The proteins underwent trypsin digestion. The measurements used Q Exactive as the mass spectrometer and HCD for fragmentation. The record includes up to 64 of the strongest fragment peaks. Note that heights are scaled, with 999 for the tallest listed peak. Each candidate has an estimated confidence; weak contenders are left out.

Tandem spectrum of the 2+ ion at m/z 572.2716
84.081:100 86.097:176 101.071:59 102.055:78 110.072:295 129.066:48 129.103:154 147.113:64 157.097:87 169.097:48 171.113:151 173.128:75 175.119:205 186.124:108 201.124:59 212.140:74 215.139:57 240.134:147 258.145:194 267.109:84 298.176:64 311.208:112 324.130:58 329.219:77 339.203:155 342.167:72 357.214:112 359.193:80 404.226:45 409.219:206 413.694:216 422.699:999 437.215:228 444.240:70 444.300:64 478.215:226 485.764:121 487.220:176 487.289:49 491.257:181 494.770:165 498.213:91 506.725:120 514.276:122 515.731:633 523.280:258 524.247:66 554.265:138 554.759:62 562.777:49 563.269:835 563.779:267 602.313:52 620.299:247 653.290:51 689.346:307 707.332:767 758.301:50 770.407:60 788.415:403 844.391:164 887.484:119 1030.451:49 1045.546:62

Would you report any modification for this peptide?
The answer is no.

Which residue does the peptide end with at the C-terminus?
R, that is, arginine.

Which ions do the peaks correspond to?
175.119 (y1 +R) | 404.226 (y3 +TQ) | 491.257 (y4 +S) | 620.299 (y5 +E) | 707.332 (y6 +S) | 844.391 (y7 +H) | 422.699 (y7++) | 487.220 (y8++ +E) | 1030.451 (y9 +G) | 515.731 (y9++) | 171.113 (b2 +LG) | 437.215 (b4 +EH) | 524.247 (b5 +S) | 653.290 (b6 +E) | 413.694 (y7-H2O++) | 478.215 (y8-H2O++) | 506.725 (y9-H2O++) | 409.219 (a4) | 563.269 (prec-H2O++) | 267.109 (EH internal) | 324.130 (GEH internal) | 86.097 (immonium L/I) | 101.071 (immonium Q) | 102.055 (immonium E) | 110.072 (immonium H)

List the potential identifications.
LGEHSESTQR (99%)

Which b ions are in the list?
b2, b4, b5 and b6.

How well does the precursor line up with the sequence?
theoretical_mz=572.2731; error=-2.6 ppm.

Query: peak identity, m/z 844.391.
That's y7 at m/z 844.391, in other words the last 7 residues (HSESTQR), charge 1+.